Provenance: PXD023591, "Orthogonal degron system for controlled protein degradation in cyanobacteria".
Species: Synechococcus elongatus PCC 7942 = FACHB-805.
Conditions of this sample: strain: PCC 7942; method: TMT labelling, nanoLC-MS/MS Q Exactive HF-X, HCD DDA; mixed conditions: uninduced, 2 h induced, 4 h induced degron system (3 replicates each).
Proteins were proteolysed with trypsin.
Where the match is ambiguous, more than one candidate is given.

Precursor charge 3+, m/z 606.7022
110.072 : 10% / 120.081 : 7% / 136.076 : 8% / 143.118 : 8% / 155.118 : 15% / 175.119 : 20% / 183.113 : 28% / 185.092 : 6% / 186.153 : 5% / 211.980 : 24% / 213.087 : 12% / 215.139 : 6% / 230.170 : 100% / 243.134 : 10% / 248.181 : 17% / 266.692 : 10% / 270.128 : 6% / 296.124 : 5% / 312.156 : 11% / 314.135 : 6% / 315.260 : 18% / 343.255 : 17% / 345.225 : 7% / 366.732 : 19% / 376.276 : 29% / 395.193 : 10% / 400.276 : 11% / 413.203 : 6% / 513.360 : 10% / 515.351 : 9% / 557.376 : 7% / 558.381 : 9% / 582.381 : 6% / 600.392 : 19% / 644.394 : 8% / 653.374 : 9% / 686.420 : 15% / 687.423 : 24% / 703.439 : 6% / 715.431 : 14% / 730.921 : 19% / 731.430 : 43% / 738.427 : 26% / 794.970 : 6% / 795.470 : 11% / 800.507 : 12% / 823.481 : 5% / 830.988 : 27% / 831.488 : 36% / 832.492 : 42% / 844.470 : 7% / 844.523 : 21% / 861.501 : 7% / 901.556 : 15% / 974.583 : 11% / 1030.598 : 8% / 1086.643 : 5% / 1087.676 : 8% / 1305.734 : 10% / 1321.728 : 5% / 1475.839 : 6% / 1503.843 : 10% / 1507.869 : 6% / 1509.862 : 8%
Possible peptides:
* [TMT6plex]-IGISMILEAERK[TMT6plex]	almost certain, 99%
Calculated mass: 1817.0850 Da
Precursor error: -0.1 ppm
Share of listed intensity explained: 47%
Protein: Cysteine synthase (Synpcc7942_1466, Q31N73)
Protein positions: 63-74
Organism: Synechococcus elongatus
What each peak is:
110.072 : 10% (?) / 120.081 : 7% (?) / 136.076 : 8% (?) / 143.118 : 8% (?) / 155.118 : 15% (?) / 175.119 : 20% (?) / 183.113 : 28% (?) / 185.092 : 6% (?) / 186.153 : 5% (?) / 211.980 : 24% (?) / 213.087 : 12% (?) / 215.139 : 6% (?) / 230.170 : 100% (intact tag) / 243.134 : 10% (?) / 248.181 : 17% (?) / 266.692 : 10% (y2++) / 270.128 : 6% (?) / 296.124 : 5% (?) / 312.156 : 11% (?) / 314.135 : 6% (?) / 315.260 : 18% (a1) / 343.255 : 17% (b1) / 345.225 : 7% (?) / 366.732 : 19% (y4++) / 376.276 : 29% (y1) / 395.193 : 10% (?) / 400.276 : 11% (b2) / 413.203 : 6% (?) / 513.360 : 10% (b3) / 515.351 : 9% (y2-NH3) / 557.376 : 7% (?) / 558.381 : 9% (?) / 582.381 : 6% (b4-H2O) / 600.392 : 19% (b4) / 644.394 : 8% (y3-NH3) / 653.374 : 9% (y9++) / 686.420 : 15% (?) / 687.423 : 24% (?) / 703.439 : 6% (a5) / 715.431 : 14% (y4-NH3) / 730.921 : 19% (?) / 731.430 : 43% (b5) / 738.427 : 26% (y11++) / 794.970 : 6% (?) / 795.470 : 11% (?) / 800.507 : 12% (?) / 823.481 : 5% (?) / 830.988 : 27% (?) / 831.488 : 36% (?) / 832.492 : 42% (?) / 844.470 : 7% (y5-NH3) / 844.523 : 21% (b6) / 861.501 : 7% (y5) / 901.556 : 15% (?) / 974.583 : 11% (y6) / 1030.598 : 8% (?) / 1086.643 : 5% (b8) / 1087.676 : 8% (y7) / 1305.734 : 10% (y9) / 1321.728 : 5% (?) / 1475.839 : 6% (y11) / 1503.843 : 10% (?) / 1507.869 : 6% (?) / 1509.862 : 8% (?)